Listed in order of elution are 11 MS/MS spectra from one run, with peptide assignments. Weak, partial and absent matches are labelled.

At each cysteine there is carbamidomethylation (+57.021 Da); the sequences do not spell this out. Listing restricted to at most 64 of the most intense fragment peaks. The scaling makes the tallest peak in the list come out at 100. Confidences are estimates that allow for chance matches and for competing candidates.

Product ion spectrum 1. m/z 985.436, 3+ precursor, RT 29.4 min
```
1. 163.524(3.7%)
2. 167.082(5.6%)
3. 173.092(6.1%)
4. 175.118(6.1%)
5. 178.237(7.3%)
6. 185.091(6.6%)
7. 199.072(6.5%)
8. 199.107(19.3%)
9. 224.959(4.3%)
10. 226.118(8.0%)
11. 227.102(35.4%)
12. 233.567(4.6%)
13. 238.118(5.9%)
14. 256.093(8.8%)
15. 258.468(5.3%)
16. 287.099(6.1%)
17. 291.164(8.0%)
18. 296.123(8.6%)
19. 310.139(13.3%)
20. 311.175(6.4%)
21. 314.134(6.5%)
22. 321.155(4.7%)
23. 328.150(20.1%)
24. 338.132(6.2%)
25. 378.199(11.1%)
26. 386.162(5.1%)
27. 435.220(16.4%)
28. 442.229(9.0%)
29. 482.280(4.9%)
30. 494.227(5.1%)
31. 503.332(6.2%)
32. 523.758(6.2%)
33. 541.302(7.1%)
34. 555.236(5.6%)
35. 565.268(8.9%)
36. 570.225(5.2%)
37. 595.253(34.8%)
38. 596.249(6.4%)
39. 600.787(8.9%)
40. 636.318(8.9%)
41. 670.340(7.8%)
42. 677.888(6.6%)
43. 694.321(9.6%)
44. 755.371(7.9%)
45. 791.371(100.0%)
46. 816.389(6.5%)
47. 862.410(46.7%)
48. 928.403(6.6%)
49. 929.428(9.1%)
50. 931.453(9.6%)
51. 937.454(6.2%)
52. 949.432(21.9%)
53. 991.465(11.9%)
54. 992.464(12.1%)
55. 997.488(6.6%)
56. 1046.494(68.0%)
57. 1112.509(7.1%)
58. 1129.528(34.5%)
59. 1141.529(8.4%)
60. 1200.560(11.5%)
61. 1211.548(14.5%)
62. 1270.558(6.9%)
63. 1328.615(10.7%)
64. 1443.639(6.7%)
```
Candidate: GSEPETPSEKVEGSNGAAT[Phospho]PSAPVCGSGSK
Confidence in the match: 0.98
Mods: phosphorylation on T19
Cleavages seen: 11 of 29
From protein: SRC kinase signaling inhibitor 1 (Srcin1, Q9QWI6)
Interpreted peaks: 167.082 [internal-PS-H2O], 185.091 [internal-PS], 199.107 [internal-TP], 227.102 [internal-EP], 256.093 [b3-H2O+], 291.164 [y3+], 296.123 [internal-SEP-H2O], 310.139 [internal-PET-H2O], 314.134 [internal-SEP], 328.150 [internal-PET], 378.199 [y4+], 435.220 [y5+], 442.229 [internal-PSEK], 523.758 [y11++], 541.302 [internal-PSEKV], 565.268 [y12-H3PO4++], 595.253 [y6+], 600.787 [y13-H3PO4++], 636.318 [y14-H3PO4++], 670.340 [internal-PSEKVE], 694.321 [y7+], 791.371 [y8+], 862.410 [y9+], 949.432 [y10+], 1046.494 [y11+], 1129.528 [y12-H3PO4+], 1141.529 [b11+], 1200.560 [y13-H3PO4+], 1211.548 [b25-H3PO4++], 1270.558 [b12+], 1328.615 [y15-H3PO4+]

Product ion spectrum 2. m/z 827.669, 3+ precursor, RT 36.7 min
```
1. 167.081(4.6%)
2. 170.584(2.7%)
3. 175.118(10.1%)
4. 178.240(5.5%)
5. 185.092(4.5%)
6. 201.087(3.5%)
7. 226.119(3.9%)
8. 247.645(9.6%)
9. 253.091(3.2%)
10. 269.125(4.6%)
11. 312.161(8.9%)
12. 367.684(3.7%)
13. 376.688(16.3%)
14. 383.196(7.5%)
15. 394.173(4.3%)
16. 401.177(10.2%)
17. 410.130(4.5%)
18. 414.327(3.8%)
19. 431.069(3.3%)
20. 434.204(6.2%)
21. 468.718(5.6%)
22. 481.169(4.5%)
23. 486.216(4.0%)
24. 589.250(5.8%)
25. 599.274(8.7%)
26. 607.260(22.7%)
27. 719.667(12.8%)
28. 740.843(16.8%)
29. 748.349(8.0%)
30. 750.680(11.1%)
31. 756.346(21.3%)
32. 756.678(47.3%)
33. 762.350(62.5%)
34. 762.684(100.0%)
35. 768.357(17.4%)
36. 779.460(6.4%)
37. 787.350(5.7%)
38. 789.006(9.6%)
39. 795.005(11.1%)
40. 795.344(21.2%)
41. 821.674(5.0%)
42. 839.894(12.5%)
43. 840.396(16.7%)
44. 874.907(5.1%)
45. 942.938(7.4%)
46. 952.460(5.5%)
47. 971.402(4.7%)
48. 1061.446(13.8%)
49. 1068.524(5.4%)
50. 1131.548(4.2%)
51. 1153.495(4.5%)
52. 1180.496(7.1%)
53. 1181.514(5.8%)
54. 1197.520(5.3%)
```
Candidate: ERDHS[Phospho]PTPSVFNS[Phospho]DEERYR
Confidence in the match: 0.85
Alternative assignments: ERDHS[Phospho]PTPS[Phospho]VFNSDEERYR (0.10)
The site of the modification is ambiguous.
Mods: phosphorylation on S5 and phosphorylation on S13
Cleavages seen: 5 of 18
From protein: Pre-mRNA 3'-end-processing factor FIP1 (Fip1l1, Q9D824)
Interpreted peaks for the first candidate: 175.118 [y1+], 247.645 [y3++], 269.125 [b2-NH3+], 367.684 [y5-H2O++], 376.688 [y5++], 401.177 [b3+], 434.204 [y6++], 607.260 [b5-H3PO4+], 740.843 [y12-H3PO4++], 795.005 [prec-H3PO4+++], 795.344 [prec-H3PO4+++ isotope], 839.894 [y14-H3PO4++], 840.396 [y14-H3PO4++ isotope], 1197.520 [y9-H3PO4+]

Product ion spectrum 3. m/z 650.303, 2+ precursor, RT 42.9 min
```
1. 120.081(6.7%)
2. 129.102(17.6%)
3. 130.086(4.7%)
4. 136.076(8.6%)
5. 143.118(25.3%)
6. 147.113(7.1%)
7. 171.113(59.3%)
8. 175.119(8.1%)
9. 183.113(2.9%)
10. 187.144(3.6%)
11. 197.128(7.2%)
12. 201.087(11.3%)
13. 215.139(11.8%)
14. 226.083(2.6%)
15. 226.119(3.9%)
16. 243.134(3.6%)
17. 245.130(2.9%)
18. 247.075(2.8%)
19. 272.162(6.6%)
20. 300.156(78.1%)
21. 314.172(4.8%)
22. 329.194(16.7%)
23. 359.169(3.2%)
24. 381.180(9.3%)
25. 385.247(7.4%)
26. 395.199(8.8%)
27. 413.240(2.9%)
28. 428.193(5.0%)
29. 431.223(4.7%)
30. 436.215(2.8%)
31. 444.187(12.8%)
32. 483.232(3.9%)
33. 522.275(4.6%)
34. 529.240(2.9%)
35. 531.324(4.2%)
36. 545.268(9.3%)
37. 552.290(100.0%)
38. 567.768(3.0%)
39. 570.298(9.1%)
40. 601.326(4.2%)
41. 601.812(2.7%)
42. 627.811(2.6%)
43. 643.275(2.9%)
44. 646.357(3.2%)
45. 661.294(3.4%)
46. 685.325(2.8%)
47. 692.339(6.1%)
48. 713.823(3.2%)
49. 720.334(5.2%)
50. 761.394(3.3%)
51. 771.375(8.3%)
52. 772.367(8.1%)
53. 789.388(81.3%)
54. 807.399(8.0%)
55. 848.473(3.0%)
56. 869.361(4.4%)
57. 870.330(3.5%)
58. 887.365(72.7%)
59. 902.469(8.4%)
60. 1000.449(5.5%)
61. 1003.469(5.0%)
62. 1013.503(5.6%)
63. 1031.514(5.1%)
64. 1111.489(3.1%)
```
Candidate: VAEIPFNS[Phospho]TNK
Confidence in the match: 0.75
Alternative assignments: VAEIPFNST[Phospho]NK (0.25)
The site of the modification is ambiguous.
Interpreted peaks for the first candidate: 120.081 [F immonium], 129.102 [y1-H2O+], 130.086 [y1-NH3+], 143.118 [a2+], 147.113 [y1+], 171.113 [b2+], 201.087 [internal-AE], 215.139 [internal-EI-CO], 243.134 [internal-EI], 245.130 [internal-PF], 272.162 [a3+], 300.156 [b3+], 314.172 [internal-AEI], 359.169 [internal-PFN], 385.247 [a4+], 395.199 [y7-H3PO4++], 413.240 [b4+], 431.223 [y4-H3PO4+], 444.187 [y7++], 545.268 [y5-H3PO4+], 692.339 [y6-H3PO4+], 789.388 [y7-H3PO4+], 869.361 [y7-H2O+], 887.365 [y7+], 902.469 [y8-H3PO4+], 1000.449 [y8+], 1031.514 [y9-H3PO4+], 1111.489 [y9-H2O+]

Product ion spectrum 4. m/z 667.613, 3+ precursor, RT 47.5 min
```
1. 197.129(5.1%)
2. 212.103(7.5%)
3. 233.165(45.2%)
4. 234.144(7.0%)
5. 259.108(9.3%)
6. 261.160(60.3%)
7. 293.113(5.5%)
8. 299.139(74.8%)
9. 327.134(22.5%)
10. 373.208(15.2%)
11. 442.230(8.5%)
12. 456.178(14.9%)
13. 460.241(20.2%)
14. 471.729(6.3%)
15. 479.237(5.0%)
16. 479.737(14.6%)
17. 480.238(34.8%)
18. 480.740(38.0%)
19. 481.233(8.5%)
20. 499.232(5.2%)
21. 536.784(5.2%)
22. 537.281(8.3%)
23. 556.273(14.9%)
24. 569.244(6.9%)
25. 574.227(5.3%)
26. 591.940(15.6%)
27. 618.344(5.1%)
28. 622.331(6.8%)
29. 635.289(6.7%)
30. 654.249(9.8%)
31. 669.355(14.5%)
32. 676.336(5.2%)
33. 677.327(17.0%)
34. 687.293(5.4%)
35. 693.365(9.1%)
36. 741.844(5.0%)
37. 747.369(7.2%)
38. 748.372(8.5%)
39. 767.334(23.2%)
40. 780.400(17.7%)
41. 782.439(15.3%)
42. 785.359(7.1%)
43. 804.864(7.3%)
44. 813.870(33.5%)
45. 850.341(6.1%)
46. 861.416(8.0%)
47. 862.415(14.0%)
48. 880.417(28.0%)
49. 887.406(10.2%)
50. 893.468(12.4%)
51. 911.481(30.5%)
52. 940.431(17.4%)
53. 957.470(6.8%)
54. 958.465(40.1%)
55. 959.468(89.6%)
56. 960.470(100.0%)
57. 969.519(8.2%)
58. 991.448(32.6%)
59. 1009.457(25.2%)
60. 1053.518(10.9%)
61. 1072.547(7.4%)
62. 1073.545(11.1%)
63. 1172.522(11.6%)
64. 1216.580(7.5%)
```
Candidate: not identified

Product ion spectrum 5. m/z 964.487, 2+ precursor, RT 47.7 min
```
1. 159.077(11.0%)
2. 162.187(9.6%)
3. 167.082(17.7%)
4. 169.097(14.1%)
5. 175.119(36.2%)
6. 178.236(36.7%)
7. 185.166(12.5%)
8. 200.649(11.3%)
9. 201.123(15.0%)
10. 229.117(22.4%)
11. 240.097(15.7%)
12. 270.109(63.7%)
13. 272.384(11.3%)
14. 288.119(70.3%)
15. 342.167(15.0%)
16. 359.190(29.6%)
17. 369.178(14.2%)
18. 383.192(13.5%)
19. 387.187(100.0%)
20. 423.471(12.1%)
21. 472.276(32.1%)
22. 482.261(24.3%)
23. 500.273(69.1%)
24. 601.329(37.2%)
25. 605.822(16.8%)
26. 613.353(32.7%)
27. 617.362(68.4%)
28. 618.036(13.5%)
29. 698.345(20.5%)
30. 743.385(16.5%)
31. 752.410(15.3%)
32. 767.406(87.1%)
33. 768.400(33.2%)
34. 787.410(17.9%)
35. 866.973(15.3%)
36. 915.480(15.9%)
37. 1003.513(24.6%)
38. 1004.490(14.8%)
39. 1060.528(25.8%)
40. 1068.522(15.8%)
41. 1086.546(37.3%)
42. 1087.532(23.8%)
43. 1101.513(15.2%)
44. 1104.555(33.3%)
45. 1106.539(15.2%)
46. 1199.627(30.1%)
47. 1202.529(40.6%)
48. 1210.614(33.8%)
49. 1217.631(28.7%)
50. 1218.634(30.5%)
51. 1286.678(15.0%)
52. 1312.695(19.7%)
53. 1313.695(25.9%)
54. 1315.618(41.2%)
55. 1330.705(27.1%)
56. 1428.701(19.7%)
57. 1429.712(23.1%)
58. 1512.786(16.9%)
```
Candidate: GTEVIIITTDTS[Phospho]PSGTKK
Confidence in the match: 0.70
Alternative assignments: GTEVIIITTDT[Phospho]SPSGTKK (0.15); GTEVIIITT[Phospho]DTSPSGTKK (0.05)
The site of the modification is ambiguous.
From protein: Ankyrin repeat domain 34A (Ankrd34a, B2RW11)
Interpreted peaks for the first candidate: 159.077 [b2+], 201.123 [internal-EV-CO], 229.117 [internal-EV], 270.109 [b3-H2O+], 288.119 [b3+], 359.190 [a4+], 369.178 [b4-H2O+], 387.187 [b4+], 472.276 [a5+], 482.261 [b5-H2O+], 500.273 [b5+], 613.353 [b6+], 617.362 [y6+], 1003.513 [y10-H3PO4+], 1104.555 [y11-H3PO4+], 1202.529 [y11+], 1217.631 [y12-H3PO4+], 1218.634 [y12-H3PO4+ isotope], 1315.618 [y12+], 1428.701 [y13+], 1429.712 [y13+ isotope]

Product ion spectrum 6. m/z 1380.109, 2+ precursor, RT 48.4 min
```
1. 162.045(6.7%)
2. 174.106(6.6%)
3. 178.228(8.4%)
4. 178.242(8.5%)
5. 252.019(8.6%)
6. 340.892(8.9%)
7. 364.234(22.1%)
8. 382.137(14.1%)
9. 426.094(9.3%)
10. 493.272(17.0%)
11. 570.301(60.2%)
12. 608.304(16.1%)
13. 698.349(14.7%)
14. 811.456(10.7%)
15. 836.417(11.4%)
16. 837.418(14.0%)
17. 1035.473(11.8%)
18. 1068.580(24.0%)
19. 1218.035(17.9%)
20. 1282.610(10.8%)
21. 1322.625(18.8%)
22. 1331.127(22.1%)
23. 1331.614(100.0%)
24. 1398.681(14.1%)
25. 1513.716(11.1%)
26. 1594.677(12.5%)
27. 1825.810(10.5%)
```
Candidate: LLHEDLDES[Phospho]DDDVDEKLQPSPNR
Confidence in the match: 0.90
Mods: phosphorylation on S9
Cleavages seen: 7 of 22
From protein: Arf-GAP with SH3 domain, ANK repeat and PH domain-containing protein 2 (Asap2, Q7SIG6)
Interpreted peaks: 364.234 [b3+], 382.137 [internal-HED], 493.272 [b4+], 570.301 [y5+], 608.304 [b5+], 698.349 [y6+], 836.417 [b7+], 1068.580 [y9+], 1218.035 [y21-H3PO4++], 1331.127 [prec-H3PO4++], 1825.810 [y16-H3PO4+]

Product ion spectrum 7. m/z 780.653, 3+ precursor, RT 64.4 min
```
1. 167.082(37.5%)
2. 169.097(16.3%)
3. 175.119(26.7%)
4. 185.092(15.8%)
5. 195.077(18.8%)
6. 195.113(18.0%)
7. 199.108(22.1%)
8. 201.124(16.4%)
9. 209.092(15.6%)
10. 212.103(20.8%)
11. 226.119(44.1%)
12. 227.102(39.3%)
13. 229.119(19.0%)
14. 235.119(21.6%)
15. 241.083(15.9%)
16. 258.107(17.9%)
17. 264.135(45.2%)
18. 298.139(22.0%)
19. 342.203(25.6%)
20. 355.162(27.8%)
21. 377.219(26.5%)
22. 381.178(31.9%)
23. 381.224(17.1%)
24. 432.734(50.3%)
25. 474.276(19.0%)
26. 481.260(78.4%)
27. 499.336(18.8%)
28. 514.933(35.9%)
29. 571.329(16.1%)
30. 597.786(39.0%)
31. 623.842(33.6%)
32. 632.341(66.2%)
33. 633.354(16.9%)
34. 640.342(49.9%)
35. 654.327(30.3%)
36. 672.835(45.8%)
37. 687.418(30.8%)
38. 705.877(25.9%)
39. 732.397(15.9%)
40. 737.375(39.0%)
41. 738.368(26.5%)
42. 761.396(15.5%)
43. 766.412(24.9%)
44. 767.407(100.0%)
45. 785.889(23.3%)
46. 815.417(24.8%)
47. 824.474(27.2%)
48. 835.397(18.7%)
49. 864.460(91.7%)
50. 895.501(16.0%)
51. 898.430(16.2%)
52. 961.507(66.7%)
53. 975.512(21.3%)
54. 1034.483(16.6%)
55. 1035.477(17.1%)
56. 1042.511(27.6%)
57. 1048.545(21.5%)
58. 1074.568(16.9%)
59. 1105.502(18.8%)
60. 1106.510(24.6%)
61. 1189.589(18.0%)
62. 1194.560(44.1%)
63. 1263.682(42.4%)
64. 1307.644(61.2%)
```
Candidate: unassigned

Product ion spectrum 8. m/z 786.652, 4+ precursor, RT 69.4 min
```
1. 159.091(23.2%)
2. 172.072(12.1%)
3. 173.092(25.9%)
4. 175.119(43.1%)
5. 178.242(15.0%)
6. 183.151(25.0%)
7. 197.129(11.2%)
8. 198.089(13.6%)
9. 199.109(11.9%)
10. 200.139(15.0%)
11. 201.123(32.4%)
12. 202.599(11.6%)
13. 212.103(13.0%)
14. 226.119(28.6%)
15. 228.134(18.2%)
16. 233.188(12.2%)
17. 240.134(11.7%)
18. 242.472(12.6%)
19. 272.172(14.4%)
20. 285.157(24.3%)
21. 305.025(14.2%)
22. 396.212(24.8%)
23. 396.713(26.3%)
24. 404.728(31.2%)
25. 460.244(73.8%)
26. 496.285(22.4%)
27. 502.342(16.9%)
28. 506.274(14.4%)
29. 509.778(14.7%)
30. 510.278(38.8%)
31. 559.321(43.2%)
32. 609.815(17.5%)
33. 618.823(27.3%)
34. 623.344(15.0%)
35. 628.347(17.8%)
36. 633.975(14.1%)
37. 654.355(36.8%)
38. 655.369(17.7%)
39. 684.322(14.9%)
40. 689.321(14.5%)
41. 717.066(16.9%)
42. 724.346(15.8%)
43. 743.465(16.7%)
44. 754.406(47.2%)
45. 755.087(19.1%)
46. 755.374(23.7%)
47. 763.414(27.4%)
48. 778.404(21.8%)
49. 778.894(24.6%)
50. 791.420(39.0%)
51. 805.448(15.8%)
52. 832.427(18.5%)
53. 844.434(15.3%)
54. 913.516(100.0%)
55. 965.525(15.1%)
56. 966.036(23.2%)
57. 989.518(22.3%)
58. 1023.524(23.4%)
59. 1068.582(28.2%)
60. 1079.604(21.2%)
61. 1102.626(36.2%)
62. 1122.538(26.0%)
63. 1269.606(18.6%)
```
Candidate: RAEPSLHQVVLQPSRLS[Phospho]PLTQS[Phospho]PLSSR
Confidence in the match: 0.60
Alternative assignments: RAEPSLHQVVLQPS[Phospho]RLSPLTQS[Phospho]PLSSR (0.15); RAEPSLHQVVLQPSRLSPLT[Phospho]QS[Phospho]PLSSR (0.10)
The site of the modification is ambiguous.
From protein: Protein turtle homolog B (Igsf9b, E9PZ19)
Interpreted peaks for the first candidate: 175.119 [y1+], 396.212 [b7++], 460.244 [b8++], 509.778 [b9++], 559.321 [y5+], 628.347 [y6-H3PO4+], 654.355 [b6+], 763.414 [b14-NH3++], 791.420 [b7+], 844.434 [y15-H3PO4++]

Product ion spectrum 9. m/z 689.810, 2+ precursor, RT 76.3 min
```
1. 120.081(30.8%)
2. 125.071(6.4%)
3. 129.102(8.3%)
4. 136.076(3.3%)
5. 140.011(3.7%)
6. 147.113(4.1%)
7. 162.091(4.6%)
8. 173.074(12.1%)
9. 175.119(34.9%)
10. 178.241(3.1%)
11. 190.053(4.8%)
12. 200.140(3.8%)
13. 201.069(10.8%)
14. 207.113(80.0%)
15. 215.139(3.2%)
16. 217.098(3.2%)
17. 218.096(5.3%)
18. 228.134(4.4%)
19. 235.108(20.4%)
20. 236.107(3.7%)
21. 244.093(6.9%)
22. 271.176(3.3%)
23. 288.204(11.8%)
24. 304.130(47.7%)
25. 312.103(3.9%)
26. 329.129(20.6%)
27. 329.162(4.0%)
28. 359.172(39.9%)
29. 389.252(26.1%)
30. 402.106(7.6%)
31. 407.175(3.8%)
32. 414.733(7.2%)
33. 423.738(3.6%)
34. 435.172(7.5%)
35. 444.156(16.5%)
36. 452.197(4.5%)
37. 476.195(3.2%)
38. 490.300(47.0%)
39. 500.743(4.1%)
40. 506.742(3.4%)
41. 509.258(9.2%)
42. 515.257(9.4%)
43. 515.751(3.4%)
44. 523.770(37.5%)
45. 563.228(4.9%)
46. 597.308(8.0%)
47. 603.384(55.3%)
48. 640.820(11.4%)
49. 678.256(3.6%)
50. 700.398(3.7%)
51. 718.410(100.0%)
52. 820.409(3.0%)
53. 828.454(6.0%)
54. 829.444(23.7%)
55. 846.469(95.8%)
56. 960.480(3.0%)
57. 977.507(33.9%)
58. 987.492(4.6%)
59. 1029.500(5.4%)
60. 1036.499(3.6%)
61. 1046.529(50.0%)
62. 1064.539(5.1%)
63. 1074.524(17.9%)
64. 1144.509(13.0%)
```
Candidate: SFS[Phospho]MQDLTTIR
Confidence in the match: 0.99
Mods: phosphorylation on S3
Cleavages seen: 9 of 10
From protein: Receptor expression-enhancing protein 1 (Reep1, Q8BGH4)
Interpreted peaks: 120.081 [F immonium], 175.119 [y1+], 207.113 [a2+], 215.139 [internal-LT], 217.098 [b2-H2O+], 235.108 [b2+], 244.093 [internal-QD], 271.176 [y2-NH3+], 288.204 [y2+], 304.130 [b3-H3PO4+], 389.252 [y3+], 402.106 [b3+], 414.733 [y7-H2O++], 423.738 [y7++], 435.172 [b4-H3PO4+], 490.300 [y4+], 523.770 [y9-H3PO4++], 563.228 [b5-H3PO4+], 597.308 [y10-H3PO4++], 603.384 [y5+], 640.820 [prec-H3PO4++], 678.256 [b6-H3PO4+], 700.398 [y6-H2O+], 718.410 [y6+], 828.454 [y7-H2O+], 829.444 [y7-NH3+], 846.469 [y7+], 960.480 [y8-NH3+], 977.507 [y8+], 1046.529 [y9-H3PO4+], 1144.509 [y9+]

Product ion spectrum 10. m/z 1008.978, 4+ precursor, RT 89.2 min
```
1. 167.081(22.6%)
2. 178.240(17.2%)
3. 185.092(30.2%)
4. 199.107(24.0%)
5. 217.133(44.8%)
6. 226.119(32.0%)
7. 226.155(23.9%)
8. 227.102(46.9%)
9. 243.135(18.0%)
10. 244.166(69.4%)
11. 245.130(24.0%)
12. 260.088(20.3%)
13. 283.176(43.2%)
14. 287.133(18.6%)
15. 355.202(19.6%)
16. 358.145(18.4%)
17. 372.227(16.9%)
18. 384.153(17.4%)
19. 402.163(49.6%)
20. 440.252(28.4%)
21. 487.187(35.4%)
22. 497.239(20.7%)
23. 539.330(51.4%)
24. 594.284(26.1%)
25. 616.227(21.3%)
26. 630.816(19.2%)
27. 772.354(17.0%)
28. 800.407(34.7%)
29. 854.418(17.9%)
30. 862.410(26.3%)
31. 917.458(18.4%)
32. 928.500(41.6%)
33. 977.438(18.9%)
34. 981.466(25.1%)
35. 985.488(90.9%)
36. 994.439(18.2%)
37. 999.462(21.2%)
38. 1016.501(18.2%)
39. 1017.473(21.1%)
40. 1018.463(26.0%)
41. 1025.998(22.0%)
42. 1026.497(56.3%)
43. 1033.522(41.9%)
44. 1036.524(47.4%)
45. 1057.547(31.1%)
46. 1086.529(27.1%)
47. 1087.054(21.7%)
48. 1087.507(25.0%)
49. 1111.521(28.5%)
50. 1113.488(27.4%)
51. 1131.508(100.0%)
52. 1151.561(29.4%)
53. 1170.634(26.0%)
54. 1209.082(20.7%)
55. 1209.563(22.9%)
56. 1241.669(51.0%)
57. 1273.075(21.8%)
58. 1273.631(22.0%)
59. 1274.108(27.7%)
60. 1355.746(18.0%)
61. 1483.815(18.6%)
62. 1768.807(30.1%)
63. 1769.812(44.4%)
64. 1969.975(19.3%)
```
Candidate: KLES[Phospho]PPPSTNPFLEDETTPEMEELALEKGELEQPK
Confidence in the match: 0.90
Mods: phosphorylation on S4
Cleavages seen: 13 of 34
From protein: Vacuolar protein sorting-associated protein 53 homolog (Vps53, Q8CCB4)
Interpreted peaks: 226.155 [y2-H2O+], 244.166 [y2+], 355.202 [y3-NH3+], 358.145 [internal-PEM], 372.227 [y3+], 440.252 [b4-H3PO4+], 487.187 [internal-PEME], 594.284 [internal-PPPSTN], 616.227 [internal-PEMEE], 800.407 [y7+], 928.500 [y8+], 985.488 [y17++], 999.462 [b9-H2O+], 1017.473 [b9+], 1033.522 [b10-H3PO4+], 1057.547 [y9+], 1086.529 [y19++], 1113.488 [b10-H2O+], 1131.508 [b10+], 1170.634 [y10+], 1241.669 [y11+], 1273.075 [y22++], 1483.815 [y13+], 1969.975 [y17+]

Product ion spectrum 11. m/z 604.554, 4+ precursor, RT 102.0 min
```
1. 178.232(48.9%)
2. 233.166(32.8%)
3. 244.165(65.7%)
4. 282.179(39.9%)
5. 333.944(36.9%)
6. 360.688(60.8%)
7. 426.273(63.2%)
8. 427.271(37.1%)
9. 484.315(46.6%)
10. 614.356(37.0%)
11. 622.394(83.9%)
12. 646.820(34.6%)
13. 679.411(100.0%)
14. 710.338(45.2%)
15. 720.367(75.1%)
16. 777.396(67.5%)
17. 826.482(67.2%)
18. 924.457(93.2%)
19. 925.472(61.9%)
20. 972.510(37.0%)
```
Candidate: IEKLPSIS[Phospho]DLDSIFGPVLS[Phospho]PK
Confidence in the match: 0.45
Alternative assignments: IEKLPS[Phospho]ISDLDSIFGPVLS[Phospho]PK (0.40); IEKLPSISDLDS[Phospho]IFGPVLS[Phospho]PK (0.10)
The site of the modification is ambiguous.
From protein: SH3-containing GRB2-like protein 3-interacting protein 1 (Sgip1, Q8VD37)
Interpreted peaks for the first candidate: 244.165 [y2+], 282.179 [b5-H2O++], 360.688 [y6++], 426.273 [y4-H3PO4+], 484.315 [b4+], 622.394 [y6-H3PO4+], 679.411 [y7-H3PO4+], 720.367 [y6+], 777.396 [y7+], 826.482 [y8-H3PO4+], 924.457 [y8+]

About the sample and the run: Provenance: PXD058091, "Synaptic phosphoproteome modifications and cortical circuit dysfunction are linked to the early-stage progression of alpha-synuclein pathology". Species sampled: Mus musculus. Sample conditions: strain: C57; material: sensorimotor cortex homogenate; treatment: alpha-synuclein preformed fibrils; time: 3 months post-injection; extract: phosphopeptide enrichment (PolyMAC). The proteins underwent trypsin digestion. Tandem mass spectra were obtained on Orbitrap Fusion Lumos by means of HCD fragmentation.